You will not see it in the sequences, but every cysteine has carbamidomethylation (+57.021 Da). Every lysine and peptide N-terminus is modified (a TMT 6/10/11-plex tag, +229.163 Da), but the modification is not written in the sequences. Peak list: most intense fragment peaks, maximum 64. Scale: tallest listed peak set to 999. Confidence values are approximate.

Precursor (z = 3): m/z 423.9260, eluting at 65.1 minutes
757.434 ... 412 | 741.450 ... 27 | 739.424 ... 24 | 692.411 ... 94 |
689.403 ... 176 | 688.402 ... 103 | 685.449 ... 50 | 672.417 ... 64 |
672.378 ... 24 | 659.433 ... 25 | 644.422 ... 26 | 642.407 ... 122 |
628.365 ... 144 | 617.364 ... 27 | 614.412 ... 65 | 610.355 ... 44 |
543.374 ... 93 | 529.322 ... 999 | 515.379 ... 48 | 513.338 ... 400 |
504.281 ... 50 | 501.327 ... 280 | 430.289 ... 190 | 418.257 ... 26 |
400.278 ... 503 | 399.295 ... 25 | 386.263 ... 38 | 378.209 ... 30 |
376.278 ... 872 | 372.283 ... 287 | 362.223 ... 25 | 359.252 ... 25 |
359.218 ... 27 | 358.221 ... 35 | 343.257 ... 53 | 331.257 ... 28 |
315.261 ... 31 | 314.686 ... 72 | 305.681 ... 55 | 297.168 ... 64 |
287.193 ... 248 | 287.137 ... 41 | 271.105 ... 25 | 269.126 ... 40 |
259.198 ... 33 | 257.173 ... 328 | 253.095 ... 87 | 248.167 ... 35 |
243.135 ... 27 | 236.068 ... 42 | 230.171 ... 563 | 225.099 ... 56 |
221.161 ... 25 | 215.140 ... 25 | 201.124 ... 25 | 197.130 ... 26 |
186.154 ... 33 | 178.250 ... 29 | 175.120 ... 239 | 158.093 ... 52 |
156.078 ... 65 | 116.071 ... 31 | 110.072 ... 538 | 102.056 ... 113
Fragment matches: y1 at 376.278 | y2 at 513.338 | y2++ at 257.173 | y3 at 628.365 | y3++ at 314.686 | y4 at 741.450 | b1 at 287.193 | b2 at 400.278 | b3 at 529.322 | b4 at 642.407 | b5 at 757.434 | y1-NH3 at 359.252 | y3-H2O at 610.355 | y3-H2O++ at 305.681 | y4-H2O++ at 362.223 | b5-H2O at 739.424 | a1 at 259.198 | a2 at 372.283 | a3 at 501.327 | a4 at 614.412 | int. IE-CO at 215.140 | int. DH-CO at 225.099 | int. IE at 243.135 | int. DH at 253.095 | Imm-E at 102.056 | Imm-H at 110.072 | tag ion at 230.171
Putative IDs:
  GIEIDHK (secure, 99%)
Modified residues: only the fixed ones
Molecular formula: C51[13C]8H98N12[15N]2O16
Matched intensity: 76%
Protein: Uncharacterized protein (Dhaf_0460, B8G204)
Position in protein: 62-68
Organism: Desulfitobacterium hafniense
Peptide ends: one end was not made by the enzyme
Residues the ladder does not order: none

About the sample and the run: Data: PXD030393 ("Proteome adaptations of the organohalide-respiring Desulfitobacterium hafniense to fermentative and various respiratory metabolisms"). The sample under study is from Desulfitobacterium hafniense DCB-2. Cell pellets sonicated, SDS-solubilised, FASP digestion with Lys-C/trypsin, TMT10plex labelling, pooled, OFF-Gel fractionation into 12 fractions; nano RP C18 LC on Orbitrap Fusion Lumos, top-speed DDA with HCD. The sample: strain: DCB-2; material: cells; extract: OFF-Gel peptide fraction; fraction: 06. The sample was digested using trypsin. Instrument and fragmentation method: Orbitrap Fusion Lumos, HCD.